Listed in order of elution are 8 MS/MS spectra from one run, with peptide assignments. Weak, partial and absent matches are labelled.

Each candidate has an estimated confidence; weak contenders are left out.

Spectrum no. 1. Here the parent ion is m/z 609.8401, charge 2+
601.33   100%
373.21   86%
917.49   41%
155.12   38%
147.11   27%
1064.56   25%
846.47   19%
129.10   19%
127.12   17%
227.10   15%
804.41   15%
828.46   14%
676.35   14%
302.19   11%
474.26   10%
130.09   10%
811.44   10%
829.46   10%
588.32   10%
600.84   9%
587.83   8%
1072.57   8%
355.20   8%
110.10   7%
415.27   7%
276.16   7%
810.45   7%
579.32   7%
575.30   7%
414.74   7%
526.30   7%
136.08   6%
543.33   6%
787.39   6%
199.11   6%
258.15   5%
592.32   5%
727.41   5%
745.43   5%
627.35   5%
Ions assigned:
127.12  a1
129.10  y1-H2O
130.09  y1-NH3
147.11  y1
155.12  b1
199.11  internal-TP
227.10  internal-PE
258.15  y2-H2O
276.16  y2
302.19  b2
355.20  y3-H2O
373.21  y3
414.74  b7-H2O 2+
415.27  b3
474.26  y4
526.30  b4-NH3
543.33  b4
575.30  y5
600.84  precursor-H2O 2+
601.33  precursor-NH3 2+
627.35  b5-NH3
676.35  y6
727.41  b6-H2O
745.43  b6
787.39  y7-NH3
804.41  y7
828.46  b7-H2O
846.47  b7
917.49  y8
1064.56  y9
1072.57  b9
Peptide matches:
1) [Delta:H(2)C(2)]-KFLQTTTPEK, probability 0.90

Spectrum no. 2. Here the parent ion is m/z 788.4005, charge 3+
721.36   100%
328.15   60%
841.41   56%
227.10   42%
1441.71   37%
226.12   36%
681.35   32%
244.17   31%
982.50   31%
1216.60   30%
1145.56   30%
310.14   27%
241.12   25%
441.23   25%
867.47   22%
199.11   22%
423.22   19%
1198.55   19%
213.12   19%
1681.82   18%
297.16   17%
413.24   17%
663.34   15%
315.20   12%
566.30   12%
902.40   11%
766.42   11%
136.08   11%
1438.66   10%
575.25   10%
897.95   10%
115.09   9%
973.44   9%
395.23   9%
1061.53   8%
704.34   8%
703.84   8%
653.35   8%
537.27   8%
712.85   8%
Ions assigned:
136.08  Y immonium
199.11  internal-PE-CO
213.12  internal-PE[Methyl]-CO
226.12  internal-PQ
227.10  internal-PE
241.12  internal-PE[Methyl]
244.17  y2
297.16  internal-PQA
310.14  internal-PET-H2O
315.20  y3
328.15  internal-PET
441.23  internal-IPET
537.27  internal-PE[Methyl]PQA
566.30  y5
575.25  internal-PQAYD
681.35  internal-PETLPE[Methyl]
712.85  y13-NH3 2+
721.36  y13 2+
766.42  y7
841.41  y15 2+
867.47  y8
897.95  y16 2+
982.50  y9
1061.53  y19 2+
1145.56  y10
1216.60  y11
1441.71  y13
1681.82  y15
Peptide matches:
1) AGIPETLPE[Methyl]PQAYDTSINHAPK, probability 0.90

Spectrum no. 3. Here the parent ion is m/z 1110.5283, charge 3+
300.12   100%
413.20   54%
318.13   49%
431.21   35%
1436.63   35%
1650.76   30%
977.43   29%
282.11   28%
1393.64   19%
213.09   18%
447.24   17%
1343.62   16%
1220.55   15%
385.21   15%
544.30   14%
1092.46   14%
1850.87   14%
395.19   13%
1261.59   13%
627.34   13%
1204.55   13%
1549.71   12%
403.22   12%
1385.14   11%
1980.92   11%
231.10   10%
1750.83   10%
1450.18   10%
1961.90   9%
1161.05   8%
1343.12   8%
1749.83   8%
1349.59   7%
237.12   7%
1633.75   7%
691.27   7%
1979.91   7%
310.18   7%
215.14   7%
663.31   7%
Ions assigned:
213.09  b2-H2O
215.14  internal-IT
231.10  b2
300.12  b3-H2O
310.18  y2
318.13  b3
403.22  a4
413.20  b4-H2O
431.21  b4
447.24  y3
544.30  b5
627.34  b6-H2O
663.31  y5
977.43  y8
1092.46  y9
1161.05  y21 2+
1220.55  y10
1261.59  y23 2+
1343.12  y24 2+
1343.62  y24 2+ isotope
1349.59  y11
1385.14  y25-NH3 2+
1393.64  y25 2+
1436.63  y12
1450.18  y26 2+
1549.71  y13
1650.76  y14
1749.83  y15
1750.83  y15 isotope
1850.87  y16
1961.90  y17-H2O
1979.91  y17
1980.92  y17 isotope
Peptide matches:
1) [Acetyl]-TSSIITYNSGNAVETVTISEKDGQETDHYK, probability 0.90

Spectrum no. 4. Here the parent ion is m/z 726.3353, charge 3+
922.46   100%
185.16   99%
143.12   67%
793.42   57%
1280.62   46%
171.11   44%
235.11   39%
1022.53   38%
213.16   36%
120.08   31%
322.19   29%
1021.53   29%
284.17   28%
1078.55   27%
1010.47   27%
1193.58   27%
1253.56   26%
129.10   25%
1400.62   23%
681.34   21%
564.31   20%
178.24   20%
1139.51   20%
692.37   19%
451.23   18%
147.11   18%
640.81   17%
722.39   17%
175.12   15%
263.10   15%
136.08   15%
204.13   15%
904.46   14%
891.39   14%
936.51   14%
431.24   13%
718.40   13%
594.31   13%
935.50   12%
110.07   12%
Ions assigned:
110.07  H immonium
120.08  F immonium
129.10  y1-H2O
136.08  Y immonium
147.11  y1
185.16  a2
213.16  b2
284.17  y2
431.24  y3
594.31  y4
681.34  y5
1010.47  y8
1139.51  y9
1253.56  y10
1400.62  y11
Peptide matches:
1) VLN[Deamidated]FSSGAFNENNTSYFHK, probability 0.90

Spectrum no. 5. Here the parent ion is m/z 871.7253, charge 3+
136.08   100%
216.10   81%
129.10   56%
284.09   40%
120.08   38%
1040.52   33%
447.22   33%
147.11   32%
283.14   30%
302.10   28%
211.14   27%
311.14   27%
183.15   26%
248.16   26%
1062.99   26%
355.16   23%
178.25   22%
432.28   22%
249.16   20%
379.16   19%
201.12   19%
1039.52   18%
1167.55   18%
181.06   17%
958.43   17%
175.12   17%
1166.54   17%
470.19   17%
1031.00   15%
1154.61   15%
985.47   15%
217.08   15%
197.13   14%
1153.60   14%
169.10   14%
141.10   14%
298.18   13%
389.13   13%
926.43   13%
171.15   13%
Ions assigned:
120.08  F immonium
129.10  y1-H2O
136.08  Y immonium
147.11  y1
248.16  y2
284.09  b3-H2O
298.18  internal-SPL
302.10  b3
432.28  y4
470.19  b5-H2O
1062.99  y18 2+
Peptide matches:
1) EGDVSPLYEC[Carbamidomethyl]GDNDHFM[Oxidation]VVALTK isolated at M+1, probability 0.55
2) anything else, probability 0.45

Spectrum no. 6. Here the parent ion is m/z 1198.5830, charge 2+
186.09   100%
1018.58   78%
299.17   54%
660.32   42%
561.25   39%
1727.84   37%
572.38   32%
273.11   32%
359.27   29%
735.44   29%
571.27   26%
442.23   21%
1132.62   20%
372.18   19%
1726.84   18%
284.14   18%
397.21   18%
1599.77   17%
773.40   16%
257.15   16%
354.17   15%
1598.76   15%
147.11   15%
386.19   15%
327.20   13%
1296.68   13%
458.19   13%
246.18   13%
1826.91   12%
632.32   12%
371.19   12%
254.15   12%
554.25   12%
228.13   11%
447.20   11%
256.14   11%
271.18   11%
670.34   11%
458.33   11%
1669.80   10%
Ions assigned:
147.11  y1
186.09  b2
228.13  internal-NI
246.18  y2
256.14  internal-PW-CO
257.15  internal-IE[Methyl]
271.18  a3
273.11  internal-E[Methyl]E
284.14  internal-PW
299.17  b3
327.20  internal-NVL
354.17  internal-E[Methyl]EV-H2O
359.27  y3
371.19  internal-NIE[Methyl]
372.18  internal-E[Methyl]EV
386.19  internal-IE[Methyl]E
442.23  b4
447.20  internal-PWY
458.33  y4
554.25  b5-NH3
561.25  internal-YNPW
571.27  b5
572.38  y5
660.32  internal-PWYNV
670.34  b6
735.44  y6
773.40  internal-PWYNVL
1018.58  y8
1132.62  y9
1598.76  y13
1599.77  y13 isotope
1669.80  y14
1726.84  y15
1727.84  y15 isotope
Peptide matches:
1) ANIE[Methyl]EVGAGDMYNPWYNVLVK, probability 0.85
2) anything else, probability 0.15

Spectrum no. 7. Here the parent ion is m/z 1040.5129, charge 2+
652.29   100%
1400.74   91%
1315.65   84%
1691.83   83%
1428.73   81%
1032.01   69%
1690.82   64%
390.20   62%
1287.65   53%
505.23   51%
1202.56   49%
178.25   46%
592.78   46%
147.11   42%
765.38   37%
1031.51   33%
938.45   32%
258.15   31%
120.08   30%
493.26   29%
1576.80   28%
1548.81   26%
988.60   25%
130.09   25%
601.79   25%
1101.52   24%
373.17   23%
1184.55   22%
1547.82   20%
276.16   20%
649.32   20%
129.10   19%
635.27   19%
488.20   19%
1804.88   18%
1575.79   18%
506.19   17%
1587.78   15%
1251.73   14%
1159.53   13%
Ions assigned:
120.08  F immonium
129.10  y1-H2O
130.09  y1-NH3
147.11  y1
258.15  y2-H2O
276.16  y2
373.17  y3-NH3
390.20  y3
488.20  y4-NH3
493.26  b3
505.23  y4
506.19  internal-FDNE
592.78  b9-H2O 2+
601.79  b9 2+
635.27  y5-NH3
649.32  b10-H2O 2+
652.29  y5
765.38  y6
938.45  b7
1031.51  precursor-H2O 2+
1032.01  precursor-NH3 2+
1101.52  b8
1184.55  b9-H2O
1202.56  b9
1287.65  a10
1315.65  b10
1400.74  a11
1428.73  b11
1587.78  y13
1690.82  b13
1691.83  b13 isotope
1804.88  b14
Peptide matches:
1) [Acetyl]-FFRPQGYYTLIFDNEK, probability 0.40
2) anything else, probability 0.60

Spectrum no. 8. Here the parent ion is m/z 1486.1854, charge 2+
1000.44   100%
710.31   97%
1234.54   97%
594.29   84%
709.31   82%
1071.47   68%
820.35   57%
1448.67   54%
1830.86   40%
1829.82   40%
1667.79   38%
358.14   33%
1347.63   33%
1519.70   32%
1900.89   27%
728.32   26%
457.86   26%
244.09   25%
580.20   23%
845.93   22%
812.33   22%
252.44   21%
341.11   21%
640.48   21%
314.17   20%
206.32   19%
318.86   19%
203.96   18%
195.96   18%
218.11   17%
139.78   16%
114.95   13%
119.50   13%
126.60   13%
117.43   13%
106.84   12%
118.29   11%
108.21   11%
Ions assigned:
244.09  internal-QD
358.14  internal-DQN
594.29  y5
709.31  y6
710.31  b6-H2O
728.32  b6
812.33  b7-NH3
820.35  y7-NH3
1000.44  y8
1234.54  y10
1448.67  y12
1519.70  y13
1829.82  y15
1900.89  b16
Peptide matches:
1) EQDQNLTEIAYFATIYAYQN[Deamidated]NDFAK, probability 0.90

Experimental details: The sample was sourced from Prevotella intermedia ATCC 25611 = DSM 20706. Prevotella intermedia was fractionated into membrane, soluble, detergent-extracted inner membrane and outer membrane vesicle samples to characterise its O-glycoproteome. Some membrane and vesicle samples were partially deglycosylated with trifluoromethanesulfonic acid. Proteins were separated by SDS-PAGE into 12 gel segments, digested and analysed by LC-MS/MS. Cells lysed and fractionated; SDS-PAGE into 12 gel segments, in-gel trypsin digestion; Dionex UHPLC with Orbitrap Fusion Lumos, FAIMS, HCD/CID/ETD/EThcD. The sample: strain: ATCC 25611. Proteins were proteolysed with trypsin. The instrument used was Orbitrap Fusion Lumos.